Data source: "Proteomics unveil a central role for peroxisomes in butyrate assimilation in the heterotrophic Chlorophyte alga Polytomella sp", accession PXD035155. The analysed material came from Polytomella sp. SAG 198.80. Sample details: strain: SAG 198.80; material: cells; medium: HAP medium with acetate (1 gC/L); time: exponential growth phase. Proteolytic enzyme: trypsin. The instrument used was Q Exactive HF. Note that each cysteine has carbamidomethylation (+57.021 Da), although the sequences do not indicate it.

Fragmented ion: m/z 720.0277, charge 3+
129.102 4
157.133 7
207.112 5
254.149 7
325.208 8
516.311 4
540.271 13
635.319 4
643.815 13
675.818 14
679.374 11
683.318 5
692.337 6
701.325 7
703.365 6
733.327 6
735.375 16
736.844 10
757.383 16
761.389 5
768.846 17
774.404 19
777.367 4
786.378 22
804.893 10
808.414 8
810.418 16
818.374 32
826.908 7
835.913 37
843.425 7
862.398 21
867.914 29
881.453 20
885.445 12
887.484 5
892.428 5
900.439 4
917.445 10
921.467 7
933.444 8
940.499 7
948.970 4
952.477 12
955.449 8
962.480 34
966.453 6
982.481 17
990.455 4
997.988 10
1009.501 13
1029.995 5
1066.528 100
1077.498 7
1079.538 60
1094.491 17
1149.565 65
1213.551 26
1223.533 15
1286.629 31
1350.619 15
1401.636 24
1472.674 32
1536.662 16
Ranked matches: {"VAGPVVVADHM[Oxidation]GGAAMYELVR": "99%"}
Monoisotopic mass: 2157.0711 Da
Intensity explained: 61%
Bonds covered: 15 of 20
Order not shown by the fragments: A2-P4, E18-R21
Fragment annotation: {"y4": 516.311, "y5": 679.374, "y6": 810.418, "y7": 881.453, "y8": 952.477, "y9": 1009.501, "y10": 1066.528, "y11": 1213.551, "y12": 1350.619, "y12(2+)": 675.818, "y13(2+)": 733.327, "y14": 1536.662, "y14(2+)": 768.846, "y15(2+)": 818.374, "y16(2+)": 867.914, "y17(2+)": 917.445, "y20(2+)": 1029.995, "b12": 1149.565, "y12-64": 1286.629, "y12-64(2+)": 643.815, "y13-64(2+)": 701.325, "y14-64(2+)": 736.844, "y15-64(2+)": 786.378, "y16-64(2+)": 835.913, "y17-64(2+)": 885.445, "p(2+)": 1079.538, "internal GPV": 254.149}